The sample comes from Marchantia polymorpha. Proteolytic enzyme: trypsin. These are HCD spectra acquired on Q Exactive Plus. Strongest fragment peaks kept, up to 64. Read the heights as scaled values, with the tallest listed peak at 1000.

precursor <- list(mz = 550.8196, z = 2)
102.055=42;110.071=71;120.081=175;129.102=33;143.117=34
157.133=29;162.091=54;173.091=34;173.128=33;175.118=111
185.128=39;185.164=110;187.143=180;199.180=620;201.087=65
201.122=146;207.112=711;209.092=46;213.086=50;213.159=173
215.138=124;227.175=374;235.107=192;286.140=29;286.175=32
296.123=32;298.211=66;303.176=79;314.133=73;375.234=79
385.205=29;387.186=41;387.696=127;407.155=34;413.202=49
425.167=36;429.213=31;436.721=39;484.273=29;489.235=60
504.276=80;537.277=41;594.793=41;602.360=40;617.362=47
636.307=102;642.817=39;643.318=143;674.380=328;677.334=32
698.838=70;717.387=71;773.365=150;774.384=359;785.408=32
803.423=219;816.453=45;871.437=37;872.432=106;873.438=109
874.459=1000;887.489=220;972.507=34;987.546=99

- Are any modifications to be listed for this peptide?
  No modification to report.

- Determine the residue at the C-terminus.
  Arginine, written R.

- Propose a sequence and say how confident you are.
  LLAEGLESIR (prob. 0.99)

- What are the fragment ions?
  874.459 y8, 199.180 a2, 227.175 b2, 674.380 y6, 803.423 y7, 201.122 internal-SI, 175.118 y1, 987.546 y9, 504.276 y4, 375.234 y3, 298.211 b3, 201.087 internal-AE, 617.362 y5, 102.055 imm E, 387.186 internal-GLES, 185.128 internal-LA, 173.091 internal-AE-CO, 173.128 internal-SI-CO, 785.408 y7-H2O, 157.133 internal-LA-CO, 484.273 b5
Likely interfering peptide: TIAVDLGSGLR [z=2] - 215.138 b2, 286.175 b3, 602.360 y6, 717.387 y7, 816.453 y8, 887.489 y9